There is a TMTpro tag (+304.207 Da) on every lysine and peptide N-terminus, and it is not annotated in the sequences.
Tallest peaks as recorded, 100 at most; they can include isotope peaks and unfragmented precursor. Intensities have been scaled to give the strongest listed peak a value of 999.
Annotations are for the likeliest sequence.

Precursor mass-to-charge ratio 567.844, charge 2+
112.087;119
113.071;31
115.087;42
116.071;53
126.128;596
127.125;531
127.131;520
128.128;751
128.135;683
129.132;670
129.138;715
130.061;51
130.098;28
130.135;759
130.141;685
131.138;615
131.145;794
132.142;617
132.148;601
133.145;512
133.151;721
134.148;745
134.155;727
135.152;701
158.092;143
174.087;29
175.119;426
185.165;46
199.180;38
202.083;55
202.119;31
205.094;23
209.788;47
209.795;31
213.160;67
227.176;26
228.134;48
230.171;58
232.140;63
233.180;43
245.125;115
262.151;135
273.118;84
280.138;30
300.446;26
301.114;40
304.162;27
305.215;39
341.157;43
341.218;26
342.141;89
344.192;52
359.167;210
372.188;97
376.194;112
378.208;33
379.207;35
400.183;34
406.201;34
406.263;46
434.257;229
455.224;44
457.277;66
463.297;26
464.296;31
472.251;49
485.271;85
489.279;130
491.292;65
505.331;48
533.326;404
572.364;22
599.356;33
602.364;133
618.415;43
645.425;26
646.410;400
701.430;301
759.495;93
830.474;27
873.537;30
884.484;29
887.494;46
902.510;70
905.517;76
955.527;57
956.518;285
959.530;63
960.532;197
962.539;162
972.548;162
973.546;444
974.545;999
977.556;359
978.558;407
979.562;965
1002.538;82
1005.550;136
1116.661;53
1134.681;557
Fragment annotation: 112.087 -> immonium R-NH3; 126.128 -> reporter ion; 127.125 -> reporter ion; 127.131 -> reporter ion; 128.128 -> reporter ion; 128.135 -> reporter ion; 129.132 -> reporter ion; 129.138 -> reporter ion; 130.135 -> reporter ion; 130.141 -> reporter ion; 131.138 -> reporter ion; 131.145 -> reporter ion; 132.142 -> reporter ion; 132.148 -> reporter ion; 133.145 -> reporter ion; 133.151 -> reporter ion; 134.148 -> reporter ion; 134.155 -> reporter ion; 135.152 -> reporter ion; 158.092 -> y1-NH3; 175.119 -> y1; 245.125 -> y2-NH3; 262.151 -> y2; 305.215 -> cleaved tag; 341.218 -> internal-IIN; 359.167 -> y3-NH3; 376.194 -> y3; 406.263 -> a1; 434.257 -> b1; 472.251 -> y4-NH3; 489.279 -> y4; 505.331 -> a2; 533.326 -> b2; 602.364 -> y5; 618.415 -> a3; 646.410 -> b3; 701.430 -> y6; 759.495 -> b4; 873.537 -> b5; 1134.681 -> precursor
Interpretation: EVIINSR
Estimated probability: 99%
Modified residues: only the fixed ones | Molecular formula: C43[13C]7H88N12[15N]2O15 | Monoisotopic mass: 1133.6729 Da | Cleavages seen: 6 of 6 | Organism: Homo sapiens

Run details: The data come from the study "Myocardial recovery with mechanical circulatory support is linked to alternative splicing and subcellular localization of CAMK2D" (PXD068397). The sample originates from Homo sapiens. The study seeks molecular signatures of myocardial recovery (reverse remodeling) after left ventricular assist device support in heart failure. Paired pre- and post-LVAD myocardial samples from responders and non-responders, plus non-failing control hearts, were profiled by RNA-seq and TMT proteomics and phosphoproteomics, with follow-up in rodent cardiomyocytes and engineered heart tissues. Digestion was done with trypsin. Mass spectrometer used: Q Exactive HF-X. Fragment peaks have been charge-reduced to 1+ wherever their charge could be determined.